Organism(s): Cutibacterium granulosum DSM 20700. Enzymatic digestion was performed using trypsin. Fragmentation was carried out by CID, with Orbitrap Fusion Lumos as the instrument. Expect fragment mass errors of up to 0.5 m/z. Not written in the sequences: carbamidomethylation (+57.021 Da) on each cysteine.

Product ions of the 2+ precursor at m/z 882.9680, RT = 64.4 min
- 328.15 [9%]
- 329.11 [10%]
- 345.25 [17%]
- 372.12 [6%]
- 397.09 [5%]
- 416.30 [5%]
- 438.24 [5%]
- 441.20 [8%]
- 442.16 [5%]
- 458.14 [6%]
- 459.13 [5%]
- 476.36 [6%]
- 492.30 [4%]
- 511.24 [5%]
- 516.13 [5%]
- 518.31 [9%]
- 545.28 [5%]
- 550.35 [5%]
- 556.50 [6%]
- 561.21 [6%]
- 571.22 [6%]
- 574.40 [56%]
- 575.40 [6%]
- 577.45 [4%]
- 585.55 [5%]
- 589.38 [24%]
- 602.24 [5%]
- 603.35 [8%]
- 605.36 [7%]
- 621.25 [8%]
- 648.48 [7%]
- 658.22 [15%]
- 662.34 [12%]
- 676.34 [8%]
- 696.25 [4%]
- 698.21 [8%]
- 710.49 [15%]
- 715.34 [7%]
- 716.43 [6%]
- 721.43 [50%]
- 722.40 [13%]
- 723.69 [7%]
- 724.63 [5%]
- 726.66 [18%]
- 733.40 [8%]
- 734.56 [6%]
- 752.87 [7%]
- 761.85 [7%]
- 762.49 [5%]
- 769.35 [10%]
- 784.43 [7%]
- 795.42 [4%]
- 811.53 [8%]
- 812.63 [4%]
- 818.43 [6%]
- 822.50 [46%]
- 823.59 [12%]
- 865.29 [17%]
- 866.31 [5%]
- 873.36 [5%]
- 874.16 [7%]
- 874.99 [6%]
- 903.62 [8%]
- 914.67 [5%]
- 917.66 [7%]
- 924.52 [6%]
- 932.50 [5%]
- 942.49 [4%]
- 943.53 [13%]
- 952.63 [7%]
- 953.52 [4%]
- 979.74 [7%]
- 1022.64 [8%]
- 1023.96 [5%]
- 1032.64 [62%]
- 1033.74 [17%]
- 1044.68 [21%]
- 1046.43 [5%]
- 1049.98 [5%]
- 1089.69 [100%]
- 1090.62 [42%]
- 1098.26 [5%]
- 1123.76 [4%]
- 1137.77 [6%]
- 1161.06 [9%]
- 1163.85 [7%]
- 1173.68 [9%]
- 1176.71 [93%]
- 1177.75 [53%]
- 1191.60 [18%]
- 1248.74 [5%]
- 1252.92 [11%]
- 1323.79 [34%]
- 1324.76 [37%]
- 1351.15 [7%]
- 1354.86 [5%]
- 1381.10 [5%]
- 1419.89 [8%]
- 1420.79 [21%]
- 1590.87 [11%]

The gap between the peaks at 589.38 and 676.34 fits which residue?
Measured gap 86.96 versus residue mass 87.03: a match to serine (S).

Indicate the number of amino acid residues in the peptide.
Number of residues: 17.

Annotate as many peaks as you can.
345.25 y3, 416.30 y4, 574.40 y6, 721.43 y7, 822.50 y8, 1032.64 y10, 1089.69 y11, 1176.71 y12, 1323.79 y13, 662.34 y13^2+, 726.66 y14^2+, 589.38 b5, 676.34 b6, 733.40 b7, 943.53 b9, 1044.68 b10, 1191.60 b11, 1248.74 b12, 1420.79 b14, 1590.87 b16, 917.66 y9-18, 715.34 b7-18, 1173.68 b11-18, 648.48 a6, 575.40 y6 M+1, 722.40 y7 M+1, 823.59 y8 M+1, 1033.74 y10 M+1, 1090.62 y11 M+1, 1177.75 y12 M+1

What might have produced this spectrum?
IEAQFSGPLTFGTAGLR (99%)

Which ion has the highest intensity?
At m/z 1089.69: y11, corresponding to the last 11 residues (GPLTFGTAGLR), charge 1+.

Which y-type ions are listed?
y3, y4, y6, y7, y8, y10, y11, y12, y13 and y14.

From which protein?
Phosphomannomutase (L860_02200, A0A9X5R1S6), residues 46 to 62 (shared; other genes: 1).

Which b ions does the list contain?
b5, b6, b7, b9, b10, b11, b12, b14 and b16.